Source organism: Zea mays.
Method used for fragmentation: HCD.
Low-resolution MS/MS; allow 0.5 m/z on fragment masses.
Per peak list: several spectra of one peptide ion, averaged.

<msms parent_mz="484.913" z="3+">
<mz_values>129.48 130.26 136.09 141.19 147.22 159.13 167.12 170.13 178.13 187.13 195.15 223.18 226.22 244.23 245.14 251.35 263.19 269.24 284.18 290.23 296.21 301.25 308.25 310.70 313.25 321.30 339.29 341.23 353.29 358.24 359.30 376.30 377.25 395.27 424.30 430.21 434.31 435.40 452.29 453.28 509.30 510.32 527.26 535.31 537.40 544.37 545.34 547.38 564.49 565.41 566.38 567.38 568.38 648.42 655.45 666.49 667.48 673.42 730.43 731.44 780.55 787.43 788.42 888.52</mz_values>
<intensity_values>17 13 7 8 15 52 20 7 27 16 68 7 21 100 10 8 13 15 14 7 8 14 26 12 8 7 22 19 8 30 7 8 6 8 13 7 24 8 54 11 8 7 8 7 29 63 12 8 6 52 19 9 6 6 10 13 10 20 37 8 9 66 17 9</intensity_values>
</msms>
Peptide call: GHISGLTGGEWNPK - secure, 99%
Formula: C64H97N19O20; Theoretical neutral mass: 1451.7157 Da; Share of listed intensity explained: 73%; Bond coverage: 12 of 13
Peak identities:
147.22	y1
159.13	immonium W
167.12	a2
195.15	b2
226.22	y2-H2O
244.23	y2
290.23	b3-H2O
308.25	b3
341.23	y3-NH3
353.29	b8-H2O²⁺
358.24	y3
359.30	y3 iso1
395.27	b4
424.30	a5
434.31	b5-H2O
435.40	b5-H2O iso1
452.29	b5
453.28	b5 iso1
537.40	a6
544.37	y4
545.34	y4 iso1
547.38	b6-H2O
564.49	y11-H2O²⁺
565.41	b6
566.38	b6 iso1
648.42	b7-H2O
666.49	b7
673.42	y5
730.43	y6
731.44	y6 iso1
780.55	b9
787.43	y7
788.42	y7 iso1
888.52	y8